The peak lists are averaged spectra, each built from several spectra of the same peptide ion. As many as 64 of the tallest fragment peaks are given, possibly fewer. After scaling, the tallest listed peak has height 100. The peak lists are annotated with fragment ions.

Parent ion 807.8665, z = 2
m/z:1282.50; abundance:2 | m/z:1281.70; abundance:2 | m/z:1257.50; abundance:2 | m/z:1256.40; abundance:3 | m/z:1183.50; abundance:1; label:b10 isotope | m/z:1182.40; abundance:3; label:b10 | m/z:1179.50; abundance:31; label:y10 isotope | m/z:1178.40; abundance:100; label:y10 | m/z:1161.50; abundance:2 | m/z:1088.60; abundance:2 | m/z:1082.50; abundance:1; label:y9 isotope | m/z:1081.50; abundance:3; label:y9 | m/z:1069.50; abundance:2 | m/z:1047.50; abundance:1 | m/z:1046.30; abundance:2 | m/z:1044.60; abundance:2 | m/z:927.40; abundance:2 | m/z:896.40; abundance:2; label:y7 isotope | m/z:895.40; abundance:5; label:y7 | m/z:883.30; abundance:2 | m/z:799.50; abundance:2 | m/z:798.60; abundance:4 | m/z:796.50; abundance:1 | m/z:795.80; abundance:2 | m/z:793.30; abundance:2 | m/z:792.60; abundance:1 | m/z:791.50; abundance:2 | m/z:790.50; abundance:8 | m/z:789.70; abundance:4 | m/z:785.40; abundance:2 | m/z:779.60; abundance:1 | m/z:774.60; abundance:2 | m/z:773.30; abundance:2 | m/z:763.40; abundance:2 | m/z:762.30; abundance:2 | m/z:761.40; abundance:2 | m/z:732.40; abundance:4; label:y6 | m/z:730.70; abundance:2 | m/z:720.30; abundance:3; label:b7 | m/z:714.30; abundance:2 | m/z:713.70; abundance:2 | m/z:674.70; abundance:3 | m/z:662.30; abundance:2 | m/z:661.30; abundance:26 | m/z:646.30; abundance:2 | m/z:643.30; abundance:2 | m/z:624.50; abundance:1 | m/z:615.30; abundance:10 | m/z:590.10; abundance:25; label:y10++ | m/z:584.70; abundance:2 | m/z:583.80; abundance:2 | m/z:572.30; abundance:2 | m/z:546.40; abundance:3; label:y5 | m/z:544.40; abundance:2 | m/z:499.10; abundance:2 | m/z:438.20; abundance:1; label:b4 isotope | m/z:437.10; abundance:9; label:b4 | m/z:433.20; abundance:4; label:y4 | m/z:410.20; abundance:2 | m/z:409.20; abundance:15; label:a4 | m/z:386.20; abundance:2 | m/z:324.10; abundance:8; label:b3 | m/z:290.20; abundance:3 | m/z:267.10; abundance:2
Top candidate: YCGLPGEYWLGNDK [99%]
PTMs: none | Calculated mass: 1613.7184 Da | Intensity explained: 62% | Bond coverage: 7 of 13 | Source protein: Fibrinogen beta chain (Fgb, P14480) | Residues: 303-316 | Order taken from the database: Y1-G3, G6-E7, G11-K14

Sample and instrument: The sample comes from Rattus norvegicus. The peptide ions were fragmented by CID. Expect fragment mass errors of up to 0.5 m/z.